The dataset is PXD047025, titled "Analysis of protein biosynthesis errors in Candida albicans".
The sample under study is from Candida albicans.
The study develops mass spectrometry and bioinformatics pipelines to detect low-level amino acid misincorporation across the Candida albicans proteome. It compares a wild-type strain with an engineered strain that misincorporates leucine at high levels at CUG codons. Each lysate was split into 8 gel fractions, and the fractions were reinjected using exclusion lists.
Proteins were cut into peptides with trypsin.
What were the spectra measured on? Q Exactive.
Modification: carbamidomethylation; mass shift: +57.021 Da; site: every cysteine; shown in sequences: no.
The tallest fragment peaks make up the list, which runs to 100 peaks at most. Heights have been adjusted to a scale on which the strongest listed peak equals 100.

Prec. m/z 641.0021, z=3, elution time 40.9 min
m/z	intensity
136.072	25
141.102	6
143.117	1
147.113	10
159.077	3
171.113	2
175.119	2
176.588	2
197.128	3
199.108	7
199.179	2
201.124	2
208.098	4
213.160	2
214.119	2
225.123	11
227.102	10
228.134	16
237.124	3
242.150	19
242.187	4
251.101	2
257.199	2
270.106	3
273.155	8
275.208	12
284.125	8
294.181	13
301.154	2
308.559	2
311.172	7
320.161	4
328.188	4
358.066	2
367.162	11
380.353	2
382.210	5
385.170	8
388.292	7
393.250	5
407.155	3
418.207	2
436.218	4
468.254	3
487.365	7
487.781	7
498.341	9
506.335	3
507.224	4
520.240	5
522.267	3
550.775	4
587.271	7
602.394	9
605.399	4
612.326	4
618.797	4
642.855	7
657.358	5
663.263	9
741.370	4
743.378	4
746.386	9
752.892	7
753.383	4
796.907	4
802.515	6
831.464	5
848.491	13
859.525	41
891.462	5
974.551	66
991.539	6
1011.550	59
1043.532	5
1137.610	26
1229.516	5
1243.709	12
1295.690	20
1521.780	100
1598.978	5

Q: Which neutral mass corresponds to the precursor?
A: 1919.984 Da, from (m/z − 1.00728) × 3.

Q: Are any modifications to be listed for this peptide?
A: Yes. Reportable: deamidation on N10.

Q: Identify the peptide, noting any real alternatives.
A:
- LQSAPEGTYN[Deamidated]GSLDVIKK - confident, 99%

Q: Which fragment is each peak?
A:
m/z 147.113: y1
m/z 275.208: y2
m/z 388.292: y3
m/z 487.365: y4
m/z 859.525: y8
m/z 974.551: y9
m/z 487.781: y9++
m/z 1137.610: y10
m/z 1295.690: y12
m/z 1521.780: y14
m/z 796.907: y15++
m/z 242.150: b2
m/z 257.199: y2-H2O
m/z 225.123: b2-NH3
m/z 311.172: b3-H2O
m/z 382.210: b4-H2O
m/z 159.077: internal SA
m/z 199.108: internal PE-CO
m/z 201.124: internal SL
m/z 213.160: internal VI
m/z 227.102: internal PE
m/z 242.187: internal IK
m/z 284.125: internal PEG
m/z 328.188: internal LDV
m/z 385.170: internal SAPE
m/z 663.263: internal PEGTYN[Deamidated]